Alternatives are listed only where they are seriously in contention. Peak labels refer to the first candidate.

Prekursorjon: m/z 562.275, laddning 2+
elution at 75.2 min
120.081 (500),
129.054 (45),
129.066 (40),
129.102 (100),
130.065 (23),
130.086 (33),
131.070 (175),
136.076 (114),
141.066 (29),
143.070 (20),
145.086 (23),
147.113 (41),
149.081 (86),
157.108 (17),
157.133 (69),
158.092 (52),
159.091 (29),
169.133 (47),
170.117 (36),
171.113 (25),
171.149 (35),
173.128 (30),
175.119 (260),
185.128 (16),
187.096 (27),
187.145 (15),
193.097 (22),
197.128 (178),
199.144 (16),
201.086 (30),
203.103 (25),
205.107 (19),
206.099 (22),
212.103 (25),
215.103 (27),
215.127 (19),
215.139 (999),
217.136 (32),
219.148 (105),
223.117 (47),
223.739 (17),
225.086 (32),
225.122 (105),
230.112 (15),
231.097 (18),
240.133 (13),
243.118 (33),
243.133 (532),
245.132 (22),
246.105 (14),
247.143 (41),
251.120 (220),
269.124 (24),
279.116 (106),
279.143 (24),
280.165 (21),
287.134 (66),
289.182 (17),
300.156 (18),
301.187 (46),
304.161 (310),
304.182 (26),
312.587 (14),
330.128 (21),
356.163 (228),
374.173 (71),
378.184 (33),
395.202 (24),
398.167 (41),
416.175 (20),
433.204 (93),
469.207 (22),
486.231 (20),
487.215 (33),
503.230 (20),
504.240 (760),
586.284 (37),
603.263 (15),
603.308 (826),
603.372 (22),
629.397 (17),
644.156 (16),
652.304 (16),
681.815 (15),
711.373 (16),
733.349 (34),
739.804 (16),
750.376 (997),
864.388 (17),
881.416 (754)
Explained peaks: 175.119: y1; 304.161: y2; 433.204: y3; 504.240: y4; 603.308: y5; 750.376: y6; 881.416: y7; 243.133: b2; 374.173: b3; 157.108: y1-18; 158.092: y1-17; 287.134: y2-17; 416.175: y3-17; 486.231: y4-18; 487.215: y4-17; 586.284: y5-17; 733.349: y6-17; 864.388: y7-17; 225.122: b2-18; 356.163: b3-18; 503.230: b4-18; 215.139: a2; 171.113: VA internal; 201.086: AE internal; 217.136: LM-28 internal; 219.148: FV-28 internal; 245.132: LM internal; 247.143: FV internal; 251.120: MF-28 internal; 279.116: MF internal; 300.156: VAE internal; 330.128: AEE internal; 378.184: MFV internal; 120.081: F immonium
Proposed peptides: {"ELMFVAEER": 0.99}
Chemical formula: C49H78N12O16S | Calculated mass: 1122.5379 Da | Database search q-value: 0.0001 | Protein: Lipid-A-disaccharide synthase (AXG93_4698s1310, A0A176VHY0) | Position in protein: 128-136 | Taxon: Marchantia polymorpha | Residues the ladder does not order: E1-L2

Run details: Species sampled: Marchantia polymorpha. The proteins were cleaved with trypsin. Peptides were fragmented with HCD and the spectra were recorded on Orbitrap Exploris 480.